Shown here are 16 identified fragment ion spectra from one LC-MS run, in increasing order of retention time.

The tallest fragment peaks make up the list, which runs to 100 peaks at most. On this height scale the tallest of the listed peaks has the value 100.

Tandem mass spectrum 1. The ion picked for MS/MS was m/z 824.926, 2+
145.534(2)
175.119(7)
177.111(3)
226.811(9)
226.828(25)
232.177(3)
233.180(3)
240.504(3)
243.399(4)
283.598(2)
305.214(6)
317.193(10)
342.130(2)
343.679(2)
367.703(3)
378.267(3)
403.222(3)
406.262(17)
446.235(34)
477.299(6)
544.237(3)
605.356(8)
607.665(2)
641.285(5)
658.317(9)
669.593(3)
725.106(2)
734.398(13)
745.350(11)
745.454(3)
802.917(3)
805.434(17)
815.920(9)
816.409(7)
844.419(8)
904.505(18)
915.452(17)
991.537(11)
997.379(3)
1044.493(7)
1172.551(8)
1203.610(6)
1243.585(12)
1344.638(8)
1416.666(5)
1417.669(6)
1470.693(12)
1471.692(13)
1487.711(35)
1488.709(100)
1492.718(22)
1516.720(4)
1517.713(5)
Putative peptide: (+304.21)-TAQEAVSPDEAAR, 99%
Marked peaks:
y1: 175.119
y3: 317.193
y4: 446.235
y6: 658.317
y7: 745.350
y8: 844.419
y9: 915.452
y10: 1044.493
y11: 1172.551
y12: 1243.585
b1: 406.262
b2: 477.299
b3: 605.356
b4: 734.398
b5: 805.434
b6: 904.505
b7: 991.537
b9: 1203.610
y5-17: 544.237
y6-17: 641.285
a1: 378.267
precursor-18^2: 815.920
precursor-17^2: 816.409
internal-PDE: 342.130
tag ion: 305.214

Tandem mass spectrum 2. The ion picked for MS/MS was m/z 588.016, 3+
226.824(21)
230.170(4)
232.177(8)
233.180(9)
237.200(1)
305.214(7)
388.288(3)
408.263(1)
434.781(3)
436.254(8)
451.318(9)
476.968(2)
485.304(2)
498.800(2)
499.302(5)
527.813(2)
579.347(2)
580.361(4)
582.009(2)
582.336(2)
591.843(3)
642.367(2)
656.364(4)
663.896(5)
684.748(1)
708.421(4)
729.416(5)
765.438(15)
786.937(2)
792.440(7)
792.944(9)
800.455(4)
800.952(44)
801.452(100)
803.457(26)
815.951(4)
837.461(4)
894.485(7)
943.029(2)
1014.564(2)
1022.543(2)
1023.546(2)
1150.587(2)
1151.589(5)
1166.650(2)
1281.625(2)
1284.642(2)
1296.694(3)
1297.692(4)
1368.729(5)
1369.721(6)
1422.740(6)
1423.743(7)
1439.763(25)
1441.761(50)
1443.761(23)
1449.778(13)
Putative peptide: (+304.21)-MK(+304.21)EGQEK(+304.21), 90%
Marked peaks:
y1: 451.318
y2: 580.361
y3: 708.421
y4: 765.438
y5: 894.485
y6^2: 663.896
b1: 436.254
b2^2: 434.781
b3^2: 499.302
b4^2: 527.813
b5^2: 591.843
b6^2: 656.364
a1: 408.263
precursor-18^3: 582.009
precursor-17^3: 582.336
tag ion: 305.214

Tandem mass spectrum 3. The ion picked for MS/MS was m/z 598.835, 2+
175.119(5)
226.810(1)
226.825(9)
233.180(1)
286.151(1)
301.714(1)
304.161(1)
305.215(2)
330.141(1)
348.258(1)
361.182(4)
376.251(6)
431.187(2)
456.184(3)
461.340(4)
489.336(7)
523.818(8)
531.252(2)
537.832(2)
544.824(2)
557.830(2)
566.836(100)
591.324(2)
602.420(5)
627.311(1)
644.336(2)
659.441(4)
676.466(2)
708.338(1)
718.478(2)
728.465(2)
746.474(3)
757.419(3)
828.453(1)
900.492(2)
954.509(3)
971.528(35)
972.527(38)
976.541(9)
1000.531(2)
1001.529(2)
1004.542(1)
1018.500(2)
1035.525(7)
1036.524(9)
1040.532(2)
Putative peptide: (+304.21)-AILGSM(+15.99)ER, 90%
Marked peaks:
y1: 175.119
y2: 304.161
y6: 708.338
b1: 376.251
b2: 489.336
b3: 602.420
b4: 659.441
b5: 746.474
y2-18: 286.151
y5-64: 531.252
y6-64: 644.336
y7-64: 757.419
b5-18: 728.465
b7-18: 1004.542
a1: 348.258
a2: 461.340
a5: 718.478
precursor-64^2: 566.836
tag ion: 305.215

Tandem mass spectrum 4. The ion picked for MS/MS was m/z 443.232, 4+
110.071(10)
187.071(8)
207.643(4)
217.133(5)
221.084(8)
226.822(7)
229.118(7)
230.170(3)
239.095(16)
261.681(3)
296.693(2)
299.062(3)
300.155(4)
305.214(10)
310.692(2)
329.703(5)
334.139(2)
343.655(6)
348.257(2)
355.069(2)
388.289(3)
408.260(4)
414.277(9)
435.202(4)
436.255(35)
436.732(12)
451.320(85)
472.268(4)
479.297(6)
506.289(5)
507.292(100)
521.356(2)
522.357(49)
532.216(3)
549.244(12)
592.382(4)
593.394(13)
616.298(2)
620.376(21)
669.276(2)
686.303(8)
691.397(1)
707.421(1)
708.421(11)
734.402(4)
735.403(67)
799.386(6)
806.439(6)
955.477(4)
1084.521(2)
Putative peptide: (+304.21)-HPFEGVLHNMER, 90%
Marked peaks:
y3: 435.202
y4: 549.244
y5: 686.303
y5^2: 343.655
y6: 799.386
y7^3: 300.155
y8: 955.477
y9: 1084.521
y10^2: 616.298
b5^2: 436.732
y4-17: 532.216
y5-17: 669.276
a1: 414.277
imm H: 110.071
tag ion: 305.214

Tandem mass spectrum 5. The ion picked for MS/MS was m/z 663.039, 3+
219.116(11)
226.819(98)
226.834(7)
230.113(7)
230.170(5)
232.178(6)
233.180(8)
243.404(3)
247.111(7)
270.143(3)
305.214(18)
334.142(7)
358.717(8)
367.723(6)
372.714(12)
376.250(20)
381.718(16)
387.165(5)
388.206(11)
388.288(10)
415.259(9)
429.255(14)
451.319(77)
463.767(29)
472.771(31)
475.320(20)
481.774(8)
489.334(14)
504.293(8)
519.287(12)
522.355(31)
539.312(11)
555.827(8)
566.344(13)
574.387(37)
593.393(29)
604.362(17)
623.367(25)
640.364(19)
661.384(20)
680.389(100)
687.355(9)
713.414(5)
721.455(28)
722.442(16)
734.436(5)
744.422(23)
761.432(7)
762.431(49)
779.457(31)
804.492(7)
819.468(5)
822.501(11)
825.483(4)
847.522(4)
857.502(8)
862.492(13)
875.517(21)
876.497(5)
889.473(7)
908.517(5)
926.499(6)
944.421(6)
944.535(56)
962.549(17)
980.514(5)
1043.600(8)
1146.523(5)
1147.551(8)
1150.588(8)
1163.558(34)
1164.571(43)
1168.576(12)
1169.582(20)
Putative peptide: (+304.21)-AIDGTLSVM(+15.99)VGGDK(+304.21), 99%
Marked peaks:
y1: 451.319
y2: 566.344
y3: 623.367
y4: 680.389
y5: 779.457
y6: 926.499
b1: 376.250
b2: 489.334
b3: 604.362
b4: 661.384
b5: 762.431
b6: 875.517
b7: 962.549
y5-17^2: 381.718
y6-64: 862.492
b5-18: 744.422
b6-18: 857.502
b7-18: 944.535
b8-18: 1043.600
a5: 734.436
a6: 847.522
internal-VM(+15.99)-28: 219.116
internal-VM(+15.99): 247.111
internal-SVM(+15.99): 334.142
tag ion: 305.214

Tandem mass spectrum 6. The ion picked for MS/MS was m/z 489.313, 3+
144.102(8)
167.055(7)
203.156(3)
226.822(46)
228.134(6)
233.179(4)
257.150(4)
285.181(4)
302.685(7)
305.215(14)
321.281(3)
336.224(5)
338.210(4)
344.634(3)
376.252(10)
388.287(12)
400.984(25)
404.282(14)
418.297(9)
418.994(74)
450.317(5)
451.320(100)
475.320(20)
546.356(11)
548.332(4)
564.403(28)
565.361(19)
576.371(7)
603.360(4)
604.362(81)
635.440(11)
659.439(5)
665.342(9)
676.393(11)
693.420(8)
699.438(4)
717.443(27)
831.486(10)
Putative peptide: (+304.21)-VAEINALK(+304.21), 99%
Marked peaks:
y1: 451.320
y2: 564.403
y3: 635.440
b1: 404.282
b2: 475.320
b3: 604.362
b4: 717.443
b5: 831.486
b4-18: 699.438
a3: 576.371
internal-IN: 228.134
tag ion: 305.215

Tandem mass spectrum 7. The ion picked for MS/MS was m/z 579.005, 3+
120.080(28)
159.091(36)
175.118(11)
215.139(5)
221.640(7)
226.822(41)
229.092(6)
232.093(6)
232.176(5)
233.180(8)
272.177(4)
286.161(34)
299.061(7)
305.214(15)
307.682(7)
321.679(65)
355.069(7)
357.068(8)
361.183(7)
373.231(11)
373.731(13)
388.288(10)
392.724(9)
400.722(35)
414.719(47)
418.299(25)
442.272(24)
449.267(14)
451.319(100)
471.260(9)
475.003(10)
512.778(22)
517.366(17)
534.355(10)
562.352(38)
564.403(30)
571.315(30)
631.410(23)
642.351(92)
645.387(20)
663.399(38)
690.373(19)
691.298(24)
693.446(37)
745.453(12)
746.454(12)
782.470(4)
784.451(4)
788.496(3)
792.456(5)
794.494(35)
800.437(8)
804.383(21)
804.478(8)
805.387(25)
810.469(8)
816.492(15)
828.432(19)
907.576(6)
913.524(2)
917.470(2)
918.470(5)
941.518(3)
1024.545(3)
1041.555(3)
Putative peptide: (+304.21)-HEAWITLEK(+304.21), 99%
Marked peaks:
y1: 451.319
y3: 693.446
y4: 794.494
y5: 907.576
b1: 442.272
b1^2: 221.640
b2: 571.315
b2^2: 286.161
b3: 642.351
b3^2: 321.679
b4: 828.432
b4^2: 414.719
b5: 941.518
b5^2: 471.260
y2-18: 562.352
b6-18: 1024.545
b6-18^2: 512.778
a4: 800.437
a5: 913.524
internal-IT: 215.139
imm W: 159.091
tag ion: 305.214
Probably mixed in: (+304.21)-LVNNAILGGTDADR, charge 3, m/z 578.32; its peaks: y1 175.118, y3 361.183, b2 517.366, b3 631.410, y7 691.298, b4 745.453, y8 804.383, b5 816.492, y9 917.470

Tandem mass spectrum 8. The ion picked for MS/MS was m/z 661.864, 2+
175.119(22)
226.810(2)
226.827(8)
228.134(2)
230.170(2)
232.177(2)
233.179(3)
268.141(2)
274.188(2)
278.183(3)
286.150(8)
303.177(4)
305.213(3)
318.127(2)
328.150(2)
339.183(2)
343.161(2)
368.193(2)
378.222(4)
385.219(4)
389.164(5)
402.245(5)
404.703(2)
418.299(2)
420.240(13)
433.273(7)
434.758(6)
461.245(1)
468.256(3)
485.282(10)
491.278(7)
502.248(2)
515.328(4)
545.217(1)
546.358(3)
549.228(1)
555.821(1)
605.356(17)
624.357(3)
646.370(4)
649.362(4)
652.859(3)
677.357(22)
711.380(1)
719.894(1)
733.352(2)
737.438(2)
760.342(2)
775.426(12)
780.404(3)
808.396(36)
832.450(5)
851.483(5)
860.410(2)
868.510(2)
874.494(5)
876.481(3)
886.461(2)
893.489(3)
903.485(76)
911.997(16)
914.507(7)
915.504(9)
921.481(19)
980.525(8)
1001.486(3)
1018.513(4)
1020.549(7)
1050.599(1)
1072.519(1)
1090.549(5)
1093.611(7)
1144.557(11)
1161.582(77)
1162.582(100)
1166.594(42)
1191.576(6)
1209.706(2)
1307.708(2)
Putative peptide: (+304.21)-DAWMIVQR, 99%
Marked peaks:
y1: 175.119
y2: 303.177
y3: 402.245
y4: 515.328
y5: 646.370
y6: 832.450
y7: 903.485
b1: 420.240
b2: 491.278
b3: 677.357
b4: 808.396
b5: 921.481
b6: 1020.549
y2-17: 286.150
y3-17: 385.219
y7-17: 886.461
a3: 649.362
a4: 780.404
a5: 893.489
precursor-18^2: 652.859
internal-AWM: 389.164
internal-AWMI: 502.248
tag ion: 305.213
Probably mixed in: (+304.21)-QINDVIENIRPNVR, charge 3, m/z 662.05; its peaks: y2 274.188, y4 485.282, b2 546.358, b4 775.426, y7 868.510, b5 874.494, y10 1209.706

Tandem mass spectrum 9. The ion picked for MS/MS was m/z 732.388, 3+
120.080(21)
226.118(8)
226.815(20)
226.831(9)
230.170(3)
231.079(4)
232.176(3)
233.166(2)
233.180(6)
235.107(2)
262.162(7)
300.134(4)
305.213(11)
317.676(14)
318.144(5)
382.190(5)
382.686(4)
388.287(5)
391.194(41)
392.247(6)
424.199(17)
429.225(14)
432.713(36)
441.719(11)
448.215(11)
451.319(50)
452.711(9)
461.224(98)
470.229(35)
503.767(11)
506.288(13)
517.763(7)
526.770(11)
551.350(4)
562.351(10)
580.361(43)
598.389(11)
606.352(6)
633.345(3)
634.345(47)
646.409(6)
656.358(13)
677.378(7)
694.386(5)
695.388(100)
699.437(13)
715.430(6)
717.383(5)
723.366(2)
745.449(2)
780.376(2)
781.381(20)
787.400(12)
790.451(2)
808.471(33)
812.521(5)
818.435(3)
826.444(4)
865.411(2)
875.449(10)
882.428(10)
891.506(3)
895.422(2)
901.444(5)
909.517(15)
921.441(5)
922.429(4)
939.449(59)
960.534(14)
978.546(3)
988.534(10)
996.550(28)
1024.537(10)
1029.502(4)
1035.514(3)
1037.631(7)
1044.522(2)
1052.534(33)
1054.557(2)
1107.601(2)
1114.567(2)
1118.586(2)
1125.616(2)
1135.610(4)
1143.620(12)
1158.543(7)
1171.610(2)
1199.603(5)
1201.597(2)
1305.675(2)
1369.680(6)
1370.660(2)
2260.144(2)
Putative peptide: (+304.21)-SNQM(+15.99)TGLFSTIDEK(+304.21), 99%
Marked peaks:
y1: 451.319
y2: 580.361
y3: 695.388
y4: 808.471
y5: 909.517
y6: 996.550
y7: 1143.620
b1: 392.247
b2: 506.288
b3: 634.345
b4: 781.381
b5: 882.428
b6: 939.449
b7: 1052.534
b8: 1199.603
y2-18: 562.351
y3-18: 677.378
y5-18: 891.506
y6-18: 978.546
y7-18: 1125.616
b4-64: 717.383
b5-64: 818.435
b6-64: 875.449
b6-18: 921.441
b6-17: 922.429
b7-64: 988.534
b7-17: 1035.514
b8-64: 1135.610
b10-18: 1369.680
b10-17: 1370.660
a3: 606.352
a7: 1024.537
a8: 1171.610
internal-FS: 235.107
imm F: 120.080
tag ion: 305.213
Probably mixed in: (+304.21)-STYMNQEPGALTFK(+304.21), charge 3, m/z 732.39; its peaks: y2 598.389, b3 656.358, y3 699.437, b4 787.400, y4 812.521, b5 901.444, b6 1029.502, y7 1037.631, b7 1158.543

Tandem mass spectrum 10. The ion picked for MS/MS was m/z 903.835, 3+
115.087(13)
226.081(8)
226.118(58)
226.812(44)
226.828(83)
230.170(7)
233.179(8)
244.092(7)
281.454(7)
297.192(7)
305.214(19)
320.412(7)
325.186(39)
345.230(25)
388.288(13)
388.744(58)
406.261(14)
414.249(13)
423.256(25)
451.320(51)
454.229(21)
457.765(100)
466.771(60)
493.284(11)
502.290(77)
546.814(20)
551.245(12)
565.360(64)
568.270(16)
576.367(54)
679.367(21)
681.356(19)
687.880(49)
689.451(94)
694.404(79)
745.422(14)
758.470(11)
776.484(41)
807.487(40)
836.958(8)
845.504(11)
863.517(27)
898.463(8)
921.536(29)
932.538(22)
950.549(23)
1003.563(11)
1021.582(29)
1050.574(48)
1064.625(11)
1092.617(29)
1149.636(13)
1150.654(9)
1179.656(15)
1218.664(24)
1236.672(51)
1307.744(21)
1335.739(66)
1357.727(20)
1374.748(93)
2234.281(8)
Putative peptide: (+304.21)-TGLLSSSAASGVPQVENLENK(+304.21), 99%
Marked peaks:
y1: 451.320
y2: 565.360
y3: 694.404
y4: 807.487
y5: 921.536
y6: 1050.574
y7: 1149.636
y9: 1374.748
y9^2: 687.880
b1: 406.261
b3: 576.367
b4: 689.451
b5: 776.484
b6: 863.517
b7: 950.549
b8: 1021.582
b9: 1092.617
b10: 1179.656
b11: 1236.672
b12: 1335.739
y9-17: 1357.727
y9-17^2: 679.367
b5-18: 758.470
b6-18: 845.504
b7-18: 932.538
b8-18: 1003.563
b11-18: 1218.664
a9: 1064.625
a12: 1307.744
internal-EN-18: 226.081
internal-PQ: 226.118
internal-EN: 244.092
internal-VPQ: 325.186
internal-PQVE: 454.229
internal-PQVEN: 568.270
internal-PQVENL: 681.356
tag ion: 305.214

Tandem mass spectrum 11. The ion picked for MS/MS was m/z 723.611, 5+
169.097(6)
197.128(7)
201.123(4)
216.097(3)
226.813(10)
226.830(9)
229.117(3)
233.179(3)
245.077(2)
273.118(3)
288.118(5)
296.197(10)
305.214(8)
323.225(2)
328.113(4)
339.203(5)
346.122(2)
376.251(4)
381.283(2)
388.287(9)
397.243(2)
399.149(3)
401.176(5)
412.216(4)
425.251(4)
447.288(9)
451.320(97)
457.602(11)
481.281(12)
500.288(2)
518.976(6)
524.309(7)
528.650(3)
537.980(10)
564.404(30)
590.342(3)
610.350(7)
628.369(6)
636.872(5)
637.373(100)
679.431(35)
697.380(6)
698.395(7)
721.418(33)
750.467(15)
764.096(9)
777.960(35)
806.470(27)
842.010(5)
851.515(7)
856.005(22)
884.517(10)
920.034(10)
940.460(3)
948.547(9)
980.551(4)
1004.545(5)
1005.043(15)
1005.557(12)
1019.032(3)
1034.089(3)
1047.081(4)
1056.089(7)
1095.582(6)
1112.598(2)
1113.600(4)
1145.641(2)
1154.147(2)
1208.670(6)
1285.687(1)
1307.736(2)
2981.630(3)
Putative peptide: (+304.21)-AAYSSGK(+304.21)PAIGVGAGNTPVVIDETADIK(+304.21), 99%
Marked peaks:
y1: 451.320
y2: 564.404
y3: 679.431
y4: 750.467
y5: 851.515
y6: 980.551
y7: 1095.582
y8: 1208.670
y9: 1307.736
b1: 376.251
b2: 447.288
b3: 610.350
b4: 697.380
b7^2: 637.373
b9^2: 721.418
b10^2: 777.960
b11^2: 806.470
b12^2: 856.005
b13^2: 884.517
b14^2: 920.034
b15^2: 948.547
b16^2: 1005.557
b17^2: 1056.089
b19^2: 1154.147
b7-18^2: 628.369
b17-18^2: 1047.081
b19-17^2: 1145.641
internal-PA: 169.097
internal-PV: 197.128
internal-ID-28: 201.123
internal-NT: 216.097
internal-ID: 229.117
internal-DE: 245.077
internal-GNT: 273.118
internal-TAD: 288.118
internal-PVV: 296.197
internal-DET-18: 328.113
internal-PAIG: 339.203
internal-DET: 346.122
internal-TPVV: 397.243
internal-NTPV: 412.216
internal-PVVID: 524.309
tag ion: 305.214

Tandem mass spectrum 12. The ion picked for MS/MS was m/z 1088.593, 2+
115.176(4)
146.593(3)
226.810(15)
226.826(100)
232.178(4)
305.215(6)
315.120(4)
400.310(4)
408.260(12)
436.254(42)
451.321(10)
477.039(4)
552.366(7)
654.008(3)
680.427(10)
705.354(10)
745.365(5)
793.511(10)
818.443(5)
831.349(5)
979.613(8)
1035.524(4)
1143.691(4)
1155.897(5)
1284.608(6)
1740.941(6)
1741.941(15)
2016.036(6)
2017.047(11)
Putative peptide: (+304.21)-MPGDLSEYSVIQTK(+304.21), 99%
Marked peaks:
y1: 451.321
y2: 552.366
y3: 680.427
y4: 793.511
y6: 979.613
y13: 1740.941
b1: 436.254
b4: 705.354
b5: 818.443
b9: 1284.608
a1: 408.260
tag ion: 305.215

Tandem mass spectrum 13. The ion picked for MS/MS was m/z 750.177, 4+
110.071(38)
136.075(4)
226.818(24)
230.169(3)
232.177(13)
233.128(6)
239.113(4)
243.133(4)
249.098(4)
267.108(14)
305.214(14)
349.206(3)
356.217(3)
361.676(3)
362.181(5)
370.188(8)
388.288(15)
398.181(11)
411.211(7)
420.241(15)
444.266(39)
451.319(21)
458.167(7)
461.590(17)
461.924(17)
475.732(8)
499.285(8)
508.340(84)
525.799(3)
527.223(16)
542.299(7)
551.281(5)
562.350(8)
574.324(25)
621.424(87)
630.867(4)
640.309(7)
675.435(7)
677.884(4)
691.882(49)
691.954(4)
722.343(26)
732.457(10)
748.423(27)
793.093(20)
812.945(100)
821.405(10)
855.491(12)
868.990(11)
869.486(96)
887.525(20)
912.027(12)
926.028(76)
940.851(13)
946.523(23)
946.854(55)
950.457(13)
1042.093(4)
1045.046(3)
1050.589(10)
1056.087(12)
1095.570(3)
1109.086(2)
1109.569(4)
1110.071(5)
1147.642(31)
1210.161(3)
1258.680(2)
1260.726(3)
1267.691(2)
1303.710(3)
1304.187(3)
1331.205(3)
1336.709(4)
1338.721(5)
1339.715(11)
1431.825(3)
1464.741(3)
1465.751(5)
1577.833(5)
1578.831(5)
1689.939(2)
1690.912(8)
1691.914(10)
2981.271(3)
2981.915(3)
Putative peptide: (+304.21)-DMGNVEK(+304.21)IELLPYHELGK(+304.21), 99%
Marked peaks:
y1: 451.319
y2: 508.340
y3: 621.424
y5: 887.525
y5^2: 444.266
y6: 1050.589
y6^2: 525.799
y7: 1147.642
y7^2: 574.324
y8: 1260.726
y8^2: 630.867
b1: 420.241
b2: 551.281
b4: 722.343
b5: 821.405
b6: 950.457
b7^2: 691.882
b8^2: 748.423
b9^2: 812.945
b10^2: 869.486
b11^2: 926.028
b13^2: 1056.087
b15^3: 793.093
y4-18: 732.457
internal-HE-28: 239.113
internal-IE: 243.133
internal-HE-18: 249.098
internal-HE: 267.108
internal-IEL: 356.217
internal-PYH: 398.181
internal-PYHE: 527.223
internal-EK(+304.21): 562.350
internal-PYHEL: 640.309
internal-EK(+304.21)I: 675.435
imm H: 110.071
imm Y: 136.075
tag ion: 305.214

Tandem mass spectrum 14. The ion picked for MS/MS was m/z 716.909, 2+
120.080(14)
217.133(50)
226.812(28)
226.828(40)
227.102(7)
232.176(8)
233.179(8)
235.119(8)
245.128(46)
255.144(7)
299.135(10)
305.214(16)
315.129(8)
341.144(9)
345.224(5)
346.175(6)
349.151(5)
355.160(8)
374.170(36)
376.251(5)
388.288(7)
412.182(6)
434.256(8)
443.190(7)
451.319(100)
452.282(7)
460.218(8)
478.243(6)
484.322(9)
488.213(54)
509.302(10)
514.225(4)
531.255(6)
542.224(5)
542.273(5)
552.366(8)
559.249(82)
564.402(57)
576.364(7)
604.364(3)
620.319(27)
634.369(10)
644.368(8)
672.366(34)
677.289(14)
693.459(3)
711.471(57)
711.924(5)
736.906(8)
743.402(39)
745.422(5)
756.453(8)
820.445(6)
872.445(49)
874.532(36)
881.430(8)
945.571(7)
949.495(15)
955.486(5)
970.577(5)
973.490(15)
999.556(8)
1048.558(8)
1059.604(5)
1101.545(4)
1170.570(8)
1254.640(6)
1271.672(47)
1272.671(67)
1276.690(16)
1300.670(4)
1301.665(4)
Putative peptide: (+304.21)-ESIWEVLPR, 90%
Marked peaks:
y4: 484.322
y8: 999.556
b1: 434.256
b3: 634.369
b4: 820.445
b5: 949.495
b6: 1048.558
y2-17: 255.144
tag ion: 305.214

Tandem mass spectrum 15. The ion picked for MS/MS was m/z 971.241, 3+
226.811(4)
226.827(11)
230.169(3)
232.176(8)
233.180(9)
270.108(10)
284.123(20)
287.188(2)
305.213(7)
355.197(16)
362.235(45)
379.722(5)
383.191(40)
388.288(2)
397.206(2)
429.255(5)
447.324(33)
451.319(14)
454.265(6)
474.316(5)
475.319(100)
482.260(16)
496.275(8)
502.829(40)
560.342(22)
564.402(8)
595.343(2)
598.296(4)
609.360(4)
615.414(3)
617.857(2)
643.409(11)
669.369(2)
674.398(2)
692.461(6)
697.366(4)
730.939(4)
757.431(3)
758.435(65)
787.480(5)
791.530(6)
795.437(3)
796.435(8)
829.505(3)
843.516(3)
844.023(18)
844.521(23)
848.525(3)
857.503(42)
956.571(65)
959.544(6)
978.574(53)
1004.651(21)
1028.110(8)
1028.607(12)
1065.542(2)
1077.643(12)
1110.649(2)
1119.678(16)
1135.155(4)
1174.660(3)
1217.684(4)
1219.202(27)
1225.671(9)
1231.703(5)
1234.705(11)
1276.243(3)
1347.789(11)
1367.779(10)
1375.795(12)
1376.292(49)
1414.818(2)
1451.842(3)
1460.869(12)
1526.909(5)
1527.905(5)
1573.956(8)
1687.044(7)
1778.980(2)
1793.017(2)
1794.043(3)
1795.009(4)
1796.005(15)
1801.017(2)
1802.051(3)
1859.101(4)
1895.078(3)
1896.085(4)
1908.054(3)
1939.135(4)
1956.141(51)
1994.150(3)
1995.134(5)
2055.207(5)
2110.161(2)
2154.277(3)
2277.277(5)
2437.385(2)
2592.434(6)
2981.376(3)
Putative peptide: (+304.21)-GLPADVVPGDILLLDDGRVQLK(+304.21), 99%
Marked peaks:
y1: 451.319
y2: 564.402
y3: 692.461
y4: 791.530
y5^2: 474.316
y6: 1004.651
y6^2: 502.829
y7: 1119.678
y7^2: 560.342
y8: 1234.705
y8^2: 617.857
y9: 1347.789
y9^2: 674.398
y10: 1460.869
y10^2: 730.939
y11: 1573.956
y11^2: 787.480
y12: 1687.044
y12^2: 844.023
y13: 1802.051
y14: 1859.101
y15: 1956.141
y15^2: 978.574
y16: 2055.207
y16^2: 1028.110
y17: 2154.277
y17^2: 1077.643
y18^2: 1135.155
y20: 2437.385
y20^2: 1219.202
b1: 362.235
b2: 475.319
b4: 643.409
b5: 758.435
b6: 857.503
b7: 956.571
b9: 1110.649
b10: 1225.671
b12: 1451.842
b16: 1908.054
b20^2: 1174.660
y8-17: 1217.684
a2: 447.324
a4: 615.414
a6: 829.505
internal-PGD: 270.108
internal-PAD: 284.123
internal-PADV: 383.191
internal-LPAD: 397.206
internal-PADVV: 482.260
internal-PGDIL: 496.275
internal-PGDILL: 609.360
tag ion: 305.213
y12^2+i: 844.521
y16^2+i: 1028.607

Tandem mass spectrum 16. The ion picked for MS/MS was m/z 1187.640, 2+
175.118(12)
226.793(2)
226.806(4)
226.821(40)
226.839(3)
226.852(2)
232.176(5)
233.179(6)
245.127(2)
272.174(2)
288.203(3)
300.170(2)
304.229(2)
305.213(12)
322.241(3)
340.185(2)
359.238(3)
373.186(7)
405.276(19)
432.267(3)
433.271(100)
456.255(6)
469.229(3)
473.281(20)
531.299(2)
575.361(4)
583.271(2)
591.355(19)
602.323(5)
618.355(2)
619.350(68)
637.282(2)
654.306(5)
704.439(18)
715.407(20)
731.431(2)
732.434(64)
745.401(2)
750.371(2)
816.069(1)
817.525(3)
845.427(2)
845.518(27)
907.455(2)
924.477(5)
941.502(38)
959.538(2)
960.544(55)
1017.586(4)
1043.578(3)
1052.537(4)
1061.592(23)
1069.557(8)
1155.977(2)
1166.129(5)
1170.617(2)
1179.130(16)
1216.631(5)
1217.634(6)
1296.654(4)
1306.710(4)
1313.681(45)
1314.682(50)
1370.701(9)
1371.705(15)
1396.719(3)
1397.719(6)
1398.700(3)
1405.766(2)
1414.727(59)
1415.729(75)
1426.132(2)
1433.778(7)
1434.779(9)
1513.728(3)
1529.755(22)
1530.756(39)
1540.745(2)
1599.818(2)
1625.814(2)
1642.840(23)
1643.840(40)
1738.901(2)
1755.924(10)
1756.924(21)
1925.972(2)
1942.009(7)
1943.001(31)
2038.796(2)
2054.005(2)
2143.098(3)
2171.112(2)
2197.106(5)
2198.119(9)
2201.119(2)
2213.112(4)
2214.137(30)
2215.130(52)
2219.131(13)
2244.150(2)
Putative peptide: (+304.21)-QWIIDTPFQPELENAIR, 99%
Marked peaks:
y1: 175.118
y2: 288.203
y3: 359.238
y4: 473.281
y5: 602.323
y6: 715.407
y8: 941.502
y9: 1069.557
y10: 1216.631
y11: 1313.681
y12: 1414.727
y13: 1529.755
y14: 1642.840
y15: 1755.924
y16: 1942.009
b1: 433.271
b2: 619.350
b3: 732.434
b4: 845.518
b5: 960.544
b6: 1061.592
b9: 1433.778
y4-17: 456.255
y8-17: 924.477
y9-17: 1052.537
y11-17: 1296.654
y12-18: 1396.719
y14-17: 1625.814
y15-17: 1738.901
b6-18: 1043.578
a1: 405.276
a2: 591.355
a3: 704.439
a4: 817.525
a9: 1405.766
precursor-17^2: 1179.130
internal-PF: 245.127
internal-WI-28: 272.174
internal-WI: 300.170
internal-PEL: 340.185
internal-PFQ: 373.186
internal-PELE: 469.229
internal-PELEN: 583.271
internal-PELENA: 654.306
tag ion: 305.213
y10+i: 1217.634
y11+i: 1314.682
y12+i: 1415.729
b9+i: 1434.779
y13+i: 1530.756
y14+i: 1643.840

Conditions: Protein digestion was performed with trypsin. The instrument used was Orbitrap Fusion Lumos.